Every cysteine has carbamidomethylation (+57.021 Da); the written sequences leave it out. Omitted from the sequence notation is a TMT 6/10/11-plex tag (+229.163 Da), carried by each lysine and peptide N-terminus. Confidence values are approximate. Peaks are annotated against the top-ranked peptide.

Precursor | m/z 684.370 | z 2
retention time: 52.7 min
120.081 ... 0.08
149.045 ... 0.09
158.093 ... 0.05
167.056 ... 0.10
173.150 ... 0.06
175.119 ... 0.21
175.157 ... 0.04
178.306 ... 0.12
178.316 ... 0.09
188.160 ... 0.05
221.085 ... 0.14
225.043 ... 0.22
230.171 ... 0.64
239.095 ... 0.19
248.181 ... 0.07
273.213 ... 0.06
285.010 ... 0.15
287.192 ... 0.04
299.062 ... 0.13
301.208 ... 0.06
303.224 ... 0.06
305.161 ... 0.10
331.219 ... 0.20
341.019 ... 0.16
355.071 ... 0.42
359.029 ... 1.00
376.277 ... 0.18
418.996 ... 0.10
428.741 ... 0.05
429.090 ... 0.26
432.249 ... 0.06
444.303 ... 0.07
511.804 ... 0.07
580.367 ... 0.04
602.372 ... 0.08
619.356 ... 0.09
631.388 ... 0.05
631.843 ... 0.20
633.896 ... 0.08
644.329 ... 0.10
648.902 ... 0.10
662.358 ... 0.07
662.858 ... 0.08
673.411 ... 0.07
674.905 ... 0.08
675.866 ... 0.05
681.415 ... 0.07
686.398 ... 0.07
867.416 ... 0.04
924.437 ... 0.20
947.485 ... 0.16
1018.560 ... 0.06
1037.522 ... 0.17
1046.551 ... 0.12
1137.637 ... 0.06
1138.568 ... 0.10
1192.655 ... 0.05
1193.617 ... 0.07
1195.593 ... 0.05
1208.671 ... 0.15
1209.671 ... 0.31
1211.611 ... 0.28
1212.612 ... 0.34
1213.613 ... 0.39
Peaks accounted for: 175.12: y1 +R; 867.42: y8; 924.44: y9 +G; 1037.52: y10 +I; 331.22: b1 +T; 444.30: b2 +I; 602.37: b4 +GT; 673.41: b5 +A; 947.49: b8 +GCG; 1046.55: b9 +V; 1193.62: b10 +F; 158.09: y1-NH3; 305.16: y2-NH3; 303.22: a1; 1018.56: a9; 120.08: imm F; 230.17: cleaved tag
Best candidate: TIGTAGCGVFR - 99%
Formula: C56[13C]4H99N16[15N]O17S
Theoretical neutral mass: 1366.7230 Da
Share of listed intensity explained: 26%
Bond coverage: 8 of 10
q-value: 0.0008
Precursor neutral mass: 1366.725 Da
Termini: one end was not made by the enzyme

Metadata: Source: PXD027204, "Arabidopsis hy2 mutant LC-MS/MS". Species of origin: Arabidopsis thaliana. Experimental condition: strain: Col-4; material: seedlings; genotype: wild type; medium: half-strength Murashige and Skoog, 1% sucrose, agar; fraction: 5. Digest: trypsin. Mass spectrometer Orbitrap Fusion Lumos, fragmentation HCD.